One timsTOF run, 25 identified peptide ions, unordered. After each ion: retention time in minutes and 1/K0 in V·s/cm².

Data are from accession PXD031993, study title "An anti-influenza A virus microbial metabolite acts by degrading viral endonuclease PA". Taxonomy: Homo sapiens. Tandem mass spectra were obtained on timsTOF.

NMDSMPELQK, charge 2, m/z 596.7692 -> 1/K0 0.891, RT 29.5 min
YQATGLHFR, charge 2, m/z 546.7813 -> 1/K0 0.893, RT 22.7 min
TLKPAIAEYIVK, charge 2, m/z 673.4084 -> 1/K0 0.984, RT 45.3 min
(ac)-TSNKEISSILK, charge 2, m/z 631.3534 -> 1/K0 0.955, RT 23.8 min
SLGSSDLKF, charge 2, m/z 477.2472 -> 1/K0 0.822, RT 41.2 min
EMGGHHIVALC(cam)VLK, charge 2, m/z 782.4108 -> 1/K0 1.069, RT 36.2 min
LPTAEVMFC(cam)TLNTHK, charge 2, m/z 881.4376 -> 1/K0 1.154, RT 56.5 min
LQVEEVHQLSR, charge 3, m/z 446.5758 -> 1/K0 0.785, RT 23.1 min
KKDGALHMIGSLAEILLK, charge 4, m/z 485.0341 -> 1/K0 0.810, RT 76.5 min
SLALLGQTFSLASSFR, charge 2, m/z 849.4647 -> 1/K0 1.114, RT 83.8 min
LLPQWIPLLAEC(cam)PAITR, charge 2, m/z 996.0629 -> 1/K0 1.185, RT 87.4 min
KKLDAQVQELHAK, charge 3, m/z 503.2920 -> 1/K0 0.845, RT 8.9 min
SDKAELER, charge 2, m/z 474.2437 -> 1/K0 0.802, RT 6.6 min
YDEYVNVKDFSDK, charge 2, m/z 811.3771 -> 1/K0 1.055, RT 35.3 min
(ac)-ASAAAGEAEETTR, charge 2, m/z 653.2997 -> 1/K0 0.979, RT 20.5 min
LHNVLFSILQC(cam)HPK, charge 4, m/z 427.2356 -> 1/K0 0.777, RT 57.0 min
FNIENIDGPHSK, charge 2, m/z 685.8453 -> 1/K0 0.988, RT 31.1 min
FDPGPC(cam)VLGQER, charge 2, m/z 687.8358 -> 1/K0 0.968, RT 38.8 min
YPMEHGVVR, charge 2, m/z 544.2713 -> 1/K0 0.870, RT 14.6 min
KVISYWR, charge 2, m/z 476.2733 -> 1/K0 0.839, RT 22.1 min
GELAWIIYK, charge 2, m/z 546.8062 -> 1/K0 0.884, RT 63.9 min
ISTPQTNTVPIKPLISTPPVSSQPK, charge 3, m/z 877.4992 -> 1/K0 1.001, RT 53.5 min
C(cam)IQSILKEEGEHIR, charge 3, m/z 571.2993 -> 1/K0 0.850, RT 33.5 min
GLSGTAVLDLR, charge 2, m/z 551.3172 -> 1/K0 0.923, RT 48.6 min
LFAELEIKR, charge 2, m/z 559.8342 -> 1/K0 0.933, RT 40.7 min